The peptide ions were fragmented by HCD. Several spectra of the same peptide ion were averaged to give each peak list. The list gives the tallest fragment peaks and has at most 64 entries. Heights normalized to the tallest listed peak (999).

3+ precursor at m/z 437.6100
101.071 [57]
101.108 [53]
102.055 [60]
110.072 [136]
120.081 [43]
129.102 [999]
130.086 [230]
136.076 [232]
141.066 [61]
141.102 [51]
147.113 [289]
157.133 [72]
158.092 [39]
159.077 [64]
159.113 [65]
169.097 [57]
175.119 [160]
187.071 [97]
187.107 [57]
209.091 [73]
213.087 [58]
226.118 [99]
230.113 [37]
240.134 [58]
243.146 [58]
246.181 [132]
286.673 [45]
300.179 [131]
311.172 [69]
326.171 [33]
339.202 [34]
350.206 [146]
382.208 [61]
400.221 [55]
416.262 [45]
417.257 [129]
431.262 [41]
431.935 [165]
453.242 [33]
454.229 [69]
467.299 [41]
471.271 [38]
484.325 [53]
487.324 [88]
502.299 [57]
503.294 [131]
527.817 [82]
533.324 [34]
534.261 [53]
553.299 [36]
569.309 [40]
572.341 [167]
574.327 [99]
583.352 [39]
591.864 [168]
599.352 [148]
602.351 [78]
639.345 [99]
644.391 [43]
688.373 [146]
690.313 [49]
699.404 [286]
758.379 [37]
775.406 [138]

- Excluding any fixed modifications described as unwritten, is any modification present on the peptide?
  Modifications to report: none.

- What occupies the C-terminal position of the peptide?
  Lysine, written K.

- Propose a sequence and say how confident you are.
  KKLNKPDLQVK (confidence 99%)

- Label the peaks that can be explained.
  129.10 is b2++, 147.11 is y1, 699.40 is y6, 130.09 is y1-NH3, 591.86 is y10++, 431.94 is precursor-NH3+++, 350.21 is y6++, 246.18 is y2, 487.32 is y4, 527.82 is y9++, 602.35 is y5, 454.23 is int PDLQ, 243.15 is int NK, 213.09 is int PD, 101.07 is Q immonium, 101.11 is a1, 484.33 is b4, 467.30 is b4-NH3, 583.35 is y10-NH3++, 471.27 is y8++, 553.30 is int PDLQV, 533.32 is b9++, 326.17 is int PDL

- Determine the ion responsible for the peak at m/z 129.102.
  m/z 129.102 is identified as b2++, representing the first 2 residues (KK), charge 2+.

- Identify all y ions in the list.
  y1, y2, y4, y5, y6, y8, y9 and y10.

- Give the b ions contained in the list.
  b2, b4 and b9.

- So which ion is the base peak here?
  m/z 129.102 is due to b2++, that is, the first 2 residues (KK), charge 2+.